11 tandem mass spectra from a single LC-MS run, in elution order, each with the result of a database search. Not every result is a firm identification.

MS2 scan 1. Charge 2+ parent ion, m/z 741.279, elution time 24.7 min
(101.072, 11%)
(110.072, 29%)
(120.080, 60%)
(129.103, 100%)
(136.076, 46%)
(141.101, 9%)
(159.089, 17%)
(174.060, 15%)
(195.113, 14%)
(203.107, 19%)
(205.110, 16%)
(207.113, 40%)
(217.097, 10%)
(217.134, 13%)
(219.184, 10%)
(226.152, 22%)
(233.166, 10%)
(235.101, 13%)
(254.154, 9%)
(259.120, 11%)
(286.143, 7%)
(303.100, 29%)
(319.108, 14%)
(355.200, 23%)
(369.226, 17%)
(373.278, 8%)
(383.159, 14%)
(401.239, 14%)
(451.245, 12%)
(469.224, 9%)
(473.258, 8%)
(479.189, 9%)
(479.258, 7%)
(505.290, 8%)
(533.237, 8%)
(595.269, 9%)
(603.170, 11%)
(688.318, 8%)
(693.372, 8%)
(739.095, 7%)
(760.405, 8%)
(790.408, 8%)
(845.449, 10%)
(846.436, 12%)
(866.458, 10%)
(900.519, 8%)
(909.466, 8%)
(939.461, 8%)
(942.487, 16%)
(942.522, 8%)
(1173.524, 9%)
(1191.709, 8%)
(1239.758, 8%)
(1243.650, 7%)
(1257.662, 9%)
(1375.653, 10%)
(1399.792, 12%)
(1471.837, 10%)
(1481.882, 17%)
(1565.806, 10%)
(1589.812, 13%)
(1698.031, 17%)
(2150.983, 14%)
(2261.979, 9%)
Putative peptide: no confident match
Neutral mass: 1480.543 Da

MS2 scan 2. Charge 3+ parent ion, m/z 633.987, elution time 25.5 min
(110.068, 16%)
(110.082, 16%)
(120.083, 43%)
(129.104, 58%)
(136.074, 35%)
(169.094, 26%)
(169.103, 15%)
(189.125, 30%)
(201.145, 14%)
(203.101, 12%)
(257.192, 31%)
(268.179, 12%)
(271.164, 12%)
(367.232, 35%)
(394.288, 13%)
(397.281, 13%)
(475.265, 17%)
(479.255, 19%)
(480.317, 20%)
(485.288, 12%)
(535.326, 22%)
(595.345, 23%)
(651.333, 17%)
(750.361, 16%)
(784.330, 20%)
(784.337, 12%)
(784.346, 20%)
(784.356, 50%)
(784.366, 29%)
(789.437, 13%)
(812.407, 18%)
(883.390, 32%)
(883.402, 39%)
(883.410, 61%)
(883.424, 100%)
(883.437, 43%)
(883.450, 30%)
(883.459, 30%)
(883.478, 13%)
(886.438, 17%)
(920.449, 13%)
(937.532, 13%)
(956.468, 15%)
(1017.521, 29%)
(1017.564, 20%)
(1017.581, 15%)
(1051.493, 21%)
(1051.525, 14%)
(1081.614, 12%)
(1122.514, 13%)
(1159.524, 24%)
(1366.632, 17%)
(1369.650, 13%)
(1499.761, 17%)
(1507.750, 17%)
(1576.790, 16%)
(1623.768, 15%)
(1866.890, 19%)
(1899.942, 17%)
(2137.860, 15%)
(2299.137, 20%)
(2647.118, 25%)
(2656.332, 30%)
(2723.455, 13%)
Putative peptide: APKGDEEGVPAVVIDM(ox)SGL
Confidence: 90%
Lower-ranked matches: n/a
Bond coverage: 7 of 18 | Neutral mass: 1898.939 Da
Identified fragments: 189.125 -> y2, 750.361 -> y7, 920.449 -> y9, 1017.521 -> y10, 169.094 -> b2, 784.346 -> b8, 883.410 -> b9, 1051.493 -> b11, 1899.942 -> precursor

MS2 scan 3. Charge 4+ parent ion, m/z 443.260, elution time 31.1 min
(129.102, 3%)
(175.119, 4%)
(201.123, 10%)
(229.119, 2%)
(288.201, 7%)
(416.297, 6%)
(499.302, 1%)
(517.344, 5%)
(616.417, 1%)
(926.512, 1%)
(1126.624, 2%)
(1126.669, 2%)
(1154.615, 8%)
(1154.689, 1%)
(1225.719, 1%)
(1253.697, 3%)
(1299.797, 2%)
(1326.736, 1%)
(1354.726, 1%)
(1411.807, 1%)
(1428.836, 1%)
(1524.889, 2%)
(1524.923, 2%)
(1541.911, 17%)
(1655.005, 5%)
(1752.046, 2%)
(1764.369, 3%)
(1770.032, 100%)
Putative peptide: DLLERLREEVTKLR
Confidence: 90%
Lower-ranked matches: n/a
Bond coverage: 9 of 13 | Neutral mass: 1769.011 Da
Identified fragments: 175.119 -> y1, 288.201 -> y2, 416.297 -> y3, 517.344 -> y4, 616.417 -> y5, 1299.797 -> y10, 1428.836 -> y11, 1541.911 -> y12, 1655.005 -> y13, 229.119 -> b2, 1154.615 -> b9, 1253.697 -> b10, 1354.726 -> b11, 1126.669 -> y9-17, 1411.807 -> y11-17, 1524.889 -> y12-17, 201.123 -> a2, 1126.624 -> a9, 1326.736 -> a11, 1770.032 -> precursor

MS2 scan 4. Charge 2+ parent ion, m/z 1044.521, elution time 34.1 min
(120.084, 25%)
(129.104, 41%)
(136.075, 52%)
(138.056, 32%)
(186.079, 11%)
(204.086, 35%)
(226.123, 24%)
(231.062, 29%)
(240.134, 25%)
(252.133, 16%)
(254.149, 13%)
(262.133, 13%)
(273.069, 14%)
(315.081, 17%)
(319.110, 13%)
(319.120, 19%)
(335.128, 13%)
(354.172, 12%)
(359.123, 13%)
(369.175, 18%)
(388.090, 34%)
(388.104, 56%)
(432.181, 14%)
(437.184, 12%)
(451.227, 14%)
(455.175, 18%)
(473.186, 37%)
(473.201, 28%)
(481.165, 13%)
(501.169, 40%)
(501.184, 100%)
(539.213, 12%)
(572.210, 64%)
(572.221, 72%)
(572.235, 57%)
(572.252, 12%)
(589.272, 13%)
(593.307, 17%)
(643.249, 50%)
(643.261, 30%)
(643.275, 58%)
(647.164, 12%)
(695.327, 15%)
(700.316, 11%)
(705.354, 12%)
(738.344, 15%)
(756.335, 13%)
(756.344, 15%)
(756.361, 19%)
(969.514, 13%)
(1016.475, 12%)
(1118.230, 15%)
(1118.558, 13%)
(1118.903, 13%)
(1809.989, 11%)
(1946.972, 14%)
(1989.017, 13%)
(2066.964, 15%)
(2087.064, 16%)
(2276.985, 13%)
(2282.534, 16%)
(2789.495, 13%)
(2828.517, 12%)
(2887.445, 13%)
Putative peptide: unknown
Neutral mass: 2087.027 Da

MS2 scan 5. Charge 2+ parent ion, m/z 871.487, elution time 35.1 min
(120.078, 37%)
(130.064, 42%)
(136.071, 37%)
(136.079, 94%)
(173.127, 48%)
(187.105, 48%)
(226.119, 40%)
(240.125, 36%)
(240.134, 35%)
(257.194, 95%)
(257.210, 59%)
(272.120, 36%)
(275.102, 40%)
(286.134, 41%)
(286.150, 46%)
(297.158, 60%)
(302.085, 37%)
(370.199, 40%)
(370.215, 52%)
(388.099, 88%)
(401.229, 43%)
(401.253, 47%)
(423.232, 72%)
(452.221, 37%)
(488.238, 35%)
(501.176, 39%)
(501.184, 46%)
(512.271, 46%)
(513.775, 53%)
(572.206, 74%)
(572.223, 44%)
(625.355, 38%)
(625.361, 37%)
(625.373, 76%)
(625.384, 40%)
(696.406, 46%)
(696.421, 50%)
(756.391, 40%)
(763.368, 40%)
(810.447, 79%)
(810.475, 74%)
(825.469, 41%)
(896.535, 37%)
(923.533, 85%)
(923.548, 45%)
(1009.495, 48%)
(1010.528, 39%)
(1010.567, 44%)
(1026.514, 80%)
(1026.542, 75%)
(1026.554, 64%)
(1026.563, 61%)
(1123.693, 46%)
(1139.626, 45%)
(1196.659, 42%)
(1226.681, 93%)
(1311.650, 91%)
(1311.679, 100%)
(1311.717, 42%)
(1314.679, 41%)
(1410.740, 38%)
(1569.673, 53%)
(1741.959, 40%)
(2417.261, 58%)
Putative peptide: PYAALSIEQQRQKLP
Confidence: 60%
Lower-ranked matches: QGRWKKGLTGTQREP [10%]
Different peptides fit this precursor.
Neutral mass: 1740.959 Da
Identified fragments for the leading candidate: 1026.563 -> y8, 513.775 -> y8^2, 1139.626 -> y9, 1226.681 -> y10, 1741.959 -> precursor

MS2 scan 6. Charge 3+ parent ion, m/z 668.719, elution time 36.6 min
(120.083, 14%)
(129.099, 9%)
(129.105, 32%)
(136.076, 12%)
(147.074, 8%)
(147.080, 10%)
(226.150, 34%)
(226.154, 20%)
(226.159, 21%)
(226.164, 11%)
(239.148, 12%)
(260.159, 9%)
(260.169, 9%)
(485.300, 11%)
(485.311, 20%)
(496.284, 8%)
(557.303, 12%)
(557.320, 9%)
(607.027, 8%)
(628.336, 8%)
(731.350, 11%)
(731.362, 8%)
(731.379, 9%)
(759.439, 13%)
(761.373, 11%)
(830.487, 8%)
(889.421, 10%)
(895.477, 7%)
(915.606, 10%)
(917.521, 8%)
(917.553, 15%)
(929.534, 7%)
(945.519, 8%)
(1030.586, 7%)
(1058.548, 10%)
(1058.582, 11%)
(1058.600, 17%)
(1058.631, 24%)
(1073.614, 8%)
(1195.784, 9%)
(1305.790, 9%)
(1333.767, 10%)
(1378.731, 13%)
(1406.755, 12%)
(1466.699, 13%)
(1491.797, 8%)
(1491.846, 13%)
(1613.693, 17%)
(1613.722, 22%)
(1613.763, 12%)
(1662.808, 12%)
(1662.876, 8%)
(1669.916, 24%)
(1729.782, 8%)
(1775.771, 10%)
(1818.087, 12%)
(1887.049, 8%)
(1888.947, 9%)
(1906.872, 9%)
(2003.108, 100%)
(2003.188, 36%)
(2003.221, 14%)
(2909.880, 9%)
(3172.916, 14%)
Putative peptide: ADFKDALARVYGVIPKIQ
Confidence: 90%
Lower-ranked matches: n/a
Bond coverage: 7 of 17 | Neutral mass: 2003.135 Da
Identified fragments: 147.074 -> y1, 260.159 -> y2, 485.311 -> y4, 917.553 -> y8, 1818.087 -> y16, 761.373 -> b7, 1406.755 -> b13, 929.534 -> b17^2, 120.083 -> F immonium, 136.076 -> Y immonium

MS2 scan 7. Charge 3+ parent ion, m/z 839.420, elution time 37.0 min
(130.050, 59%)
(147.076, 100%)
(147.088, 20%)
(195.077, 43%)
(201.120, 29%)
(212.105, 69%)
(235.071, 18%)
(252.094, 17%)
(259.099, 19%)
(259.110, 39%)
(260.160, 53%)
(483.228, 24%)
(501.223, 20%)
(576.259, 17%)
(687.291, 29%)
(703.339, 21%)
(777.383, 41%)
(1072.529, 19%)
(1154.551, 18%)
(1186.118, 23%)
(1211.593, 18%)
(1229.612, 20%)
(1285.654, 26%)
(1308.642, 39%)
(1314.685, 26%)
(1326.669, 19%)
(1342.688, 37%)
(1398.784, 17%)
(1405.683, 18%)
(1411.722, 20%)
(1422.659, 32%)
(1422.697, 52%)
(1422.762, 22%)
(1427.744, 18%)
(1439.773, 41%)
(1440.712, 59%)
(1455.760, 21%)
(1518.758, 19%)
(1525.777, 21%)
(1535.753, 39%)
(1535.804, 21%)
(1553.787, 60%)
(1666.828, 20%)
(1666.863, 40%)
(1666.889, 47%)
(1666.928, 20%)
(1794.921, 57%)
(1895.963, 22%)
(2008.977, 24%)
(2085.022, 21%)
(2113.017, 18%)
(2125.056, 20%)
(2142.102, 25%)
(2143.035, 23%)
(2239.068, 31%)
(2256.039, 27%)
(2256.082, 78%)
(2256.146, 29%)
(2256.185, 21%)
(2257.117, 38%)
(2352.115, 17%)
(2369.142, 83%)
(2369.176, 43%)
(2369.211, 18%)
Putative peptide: NPGPSGPQLRDFSSIIQTCSGNIQ
Confidence: 90%
Lower-ranked matches: n/a
Bond coverage: 9 of 23 | Neutral mass: 2515.238 Da
Identified fragments: 147.076 -> y1, 260.160 -> y2, 212.105 -> b2, 1440.712 -> b14, 1553.787 -> b15, 777.383 -> b15^2, 1666.863 -> b16, 1794.921 -> b17, 1895.963 -> b18, 2143.035 -> b21, 2257.117 -> b22, 130.050 -> y1-17, 501.223 -> y5-17, 195.077 -> b2-17, 252.094 -> b3-17, 1422.659 -> b14-18, 1535.753 -> b15-18, 2125.056 -> b21-18, 2239.068 -> b22-18, 2352.115 -> b23-18, 1525.777 -> a15, 201.120 -> int(SI), 259.110 -> int(SGN)

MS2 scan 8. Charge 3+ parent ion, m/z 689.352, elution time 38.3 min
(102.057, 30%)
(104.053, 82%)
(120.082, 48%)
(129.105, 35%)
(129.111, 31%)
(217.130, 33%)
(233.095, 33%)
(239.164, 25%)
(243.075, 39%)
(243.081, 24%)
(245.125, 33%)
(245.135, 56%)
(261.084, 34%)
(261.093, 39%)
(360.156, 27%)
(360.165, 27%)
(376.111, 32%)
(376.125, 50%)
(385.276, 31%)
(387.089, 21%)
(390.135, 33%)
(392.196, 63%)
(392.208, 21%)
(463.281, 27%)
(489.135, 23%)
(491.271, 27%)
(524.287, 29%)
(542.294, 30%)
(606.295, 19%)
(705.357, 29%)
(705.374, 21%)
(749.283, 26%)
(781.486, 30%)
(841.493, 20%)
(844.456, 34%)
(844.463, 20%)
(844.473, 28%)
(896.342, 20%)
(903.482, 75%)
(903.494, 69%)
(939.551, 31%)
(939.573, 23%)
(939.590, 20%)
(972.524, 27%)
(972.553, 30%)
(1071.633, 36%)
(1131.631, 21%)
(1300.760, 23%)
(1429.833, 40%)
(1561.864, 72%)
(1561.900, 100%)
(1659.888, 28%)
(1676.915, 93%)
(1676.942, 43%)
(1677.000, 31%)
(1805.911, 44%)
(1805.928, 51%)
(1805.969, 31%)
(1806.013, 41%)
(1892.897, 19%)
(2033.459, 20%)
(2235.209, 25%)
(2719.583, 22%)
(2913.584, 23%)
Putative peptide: (ac)-SMEDPFFVVKGEVQKAVN
Confidence: 90%
Lower-ranked matches: n/a
Bond coverage: 8 of 17 | Neutral mass: 2065.034 Da
Identified fragments: 844.456 -> y8, 972.553 -> y9, 1071.633 -> y10, 1561.864 -> y14, 1676.915 -> y15, 1805.928 -> y16, 903.482 -> y16^2, 261.093 -> b2, 390.135 -> b3, 749.283 -> b6, 896.342 -> b7, 542.294 -> y5-17, 1300.760 -> y12-17, 1659.888 -> y15-17, 243.081 -> b2-18, 102.057 -> a1, 233.095 -> a2, 360.156 -> int(DPF), 376.125 -> int(MED), 392.196 -> int(PFF), 491.271 -> int(PFFV), 104.053 -> M immonium, 120.082 -> F immonium

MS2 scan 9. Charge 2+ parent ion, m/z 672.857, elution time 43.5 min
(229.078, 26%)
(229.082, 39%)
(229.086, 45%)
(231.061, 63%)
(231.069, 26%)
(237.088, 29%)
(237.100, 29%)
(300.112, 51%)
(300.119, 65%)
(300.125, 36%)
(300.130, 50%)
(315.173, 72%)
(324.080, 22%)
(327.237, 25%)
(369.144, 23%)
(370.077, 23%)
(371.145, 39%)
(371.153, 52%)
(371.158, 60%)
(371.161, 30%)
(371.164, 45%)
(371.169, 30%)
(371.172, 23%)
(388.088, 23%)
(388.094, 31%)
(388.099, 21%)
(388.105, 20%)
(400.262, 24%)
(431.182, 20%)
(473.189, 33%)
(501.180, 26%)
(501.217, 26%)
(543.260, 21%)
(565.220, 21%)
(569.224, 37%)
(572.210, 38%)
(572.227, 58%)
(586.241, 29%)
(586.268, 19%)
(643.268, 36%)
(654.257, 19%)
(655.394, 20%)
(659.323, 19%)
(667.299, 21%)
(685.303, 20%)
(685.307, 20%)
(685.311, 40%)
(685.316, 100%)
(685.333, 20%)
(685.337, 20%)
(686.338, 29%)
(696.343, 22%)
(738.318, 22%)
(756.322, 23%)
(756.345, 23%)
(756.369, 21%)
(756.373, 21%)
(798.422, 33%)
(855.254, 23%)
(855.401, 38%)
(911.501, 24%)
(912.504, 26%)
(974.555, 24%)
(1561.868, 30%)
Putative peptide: (ac)-ADAASQVLLGSGLT
Confidence: 99%
Lower-ranked matches: n/a
Bond coverage: 6 of 13 | Neutral mass: 1343.699 Da
Identified fragments: 974.555 -> y10, 229.082 -> b2, 300.119 -> b3, 371.158 -> b4, 586.241 -> b6, 685.316 -> b7, 911.501 -> b9, 569.224 -> b6-17, 667.299 -> b7-18, 912.504 -> b9 isotope

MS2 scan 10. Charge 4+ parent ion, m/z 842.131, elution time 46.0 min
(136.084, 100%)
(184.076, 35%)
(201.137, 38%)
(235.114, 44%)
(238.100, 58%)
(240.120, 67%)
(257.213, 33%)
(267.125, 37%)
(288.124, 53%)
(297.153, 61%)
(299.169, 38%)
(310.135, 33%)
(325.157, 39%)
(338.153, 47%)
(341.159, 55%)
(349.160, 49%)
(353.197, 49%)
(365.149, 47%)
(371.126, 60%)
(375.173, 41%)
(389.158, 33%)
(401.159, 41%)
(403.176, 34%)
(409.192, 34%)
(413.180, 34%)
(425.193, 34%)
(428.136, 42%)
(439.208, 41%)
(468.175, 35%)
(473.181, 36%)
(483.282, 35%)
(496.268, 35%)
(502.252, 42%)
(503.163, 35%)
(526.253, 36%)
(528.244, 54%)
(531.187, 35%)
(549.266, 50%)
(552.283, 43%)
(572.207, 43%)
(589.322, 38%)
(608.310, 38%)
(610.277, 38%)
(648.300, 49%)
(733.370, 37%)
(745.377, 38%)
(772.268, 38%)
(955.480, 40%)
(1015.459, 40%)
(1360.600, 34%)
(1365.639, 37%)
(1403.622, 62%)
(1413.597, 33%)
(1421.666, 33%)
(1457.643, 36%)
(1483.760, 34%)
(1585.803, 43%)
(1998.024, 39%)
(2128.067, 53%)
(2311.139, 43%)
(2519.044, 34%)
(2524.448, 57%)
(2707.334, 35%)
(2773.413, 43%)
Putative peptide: M(ox)ERERLDDWDRERYWRECERDYQD
Confidence: 55%
Lower-ranked matches: n/a
Neutral mass: 3364.495 Da
Identified fragments: 413.180 -> y6^2, 240.120 -> b5^3, 1413.597 -> b20^2

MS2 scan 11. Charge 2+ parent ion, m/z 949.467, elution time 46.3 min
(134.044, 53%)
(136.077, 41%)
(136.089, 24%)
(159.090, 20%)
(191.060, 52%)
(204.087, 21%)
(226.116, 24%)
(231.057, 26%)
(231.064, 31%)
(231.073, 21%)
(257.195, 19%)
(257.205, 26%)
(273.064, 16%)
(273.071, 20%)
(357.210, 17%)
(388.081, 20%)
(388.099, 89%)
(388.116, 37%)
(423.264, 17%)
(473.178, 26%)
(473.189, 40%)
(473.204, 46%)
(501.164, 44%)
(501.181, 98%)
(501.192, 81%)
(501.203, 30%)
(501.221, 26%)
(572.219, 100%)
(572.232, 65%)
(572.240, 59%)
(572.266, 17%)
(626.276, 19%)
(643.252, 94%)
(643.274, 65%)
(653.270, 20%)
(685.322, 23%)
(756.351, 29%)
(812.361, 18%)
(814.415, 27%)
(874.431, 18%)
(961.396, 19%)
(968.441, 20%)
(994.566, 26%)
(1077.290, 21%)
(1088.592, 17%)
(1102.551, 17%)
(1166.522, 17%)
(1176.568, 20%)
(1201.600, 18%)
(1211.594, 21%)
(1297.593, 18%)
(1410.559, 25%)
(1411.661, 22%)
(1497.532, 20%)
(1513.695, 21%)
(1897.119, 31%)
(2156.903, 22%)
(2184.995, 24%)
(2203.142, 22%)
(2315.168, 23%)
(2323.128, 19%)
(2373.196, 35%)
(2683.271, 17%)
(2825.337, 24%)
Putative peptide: FYPFGAERGDAVTPKQD
Confidence: 75%
Lower-ranked matches: PDVFIDIDGAVISGNPGDP [5%]
Different peptides fit this precursor.
Neutral mass: 1896.919 Da
Identified fragments for the leading candidate: 134.044 -> y1, 812.361 -> b7, 968.441 -> b8, 1411.661 -> b13, 874.431 -> b16-17^2, 136.077 -> Y immonium

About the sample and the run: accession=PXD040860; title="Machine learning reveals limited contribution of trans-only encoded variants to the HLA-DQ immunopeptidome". Sampled organism(s): Homo sapiens. Sample conditions: run type: fraction series; strain: IHW09090; material: HLA-homozygous B lymphoblastoid cells; medium: RPMI with 15% fetal bovine serum and sodium pyruvate; extract: HLA-DQ-bound peptides (SPVL3 antibody affinity eluate); fraction: RP-HPLC fraction 25. No protease was used to prepare these peptides. Analysis was carried out on TripleTOF 5600.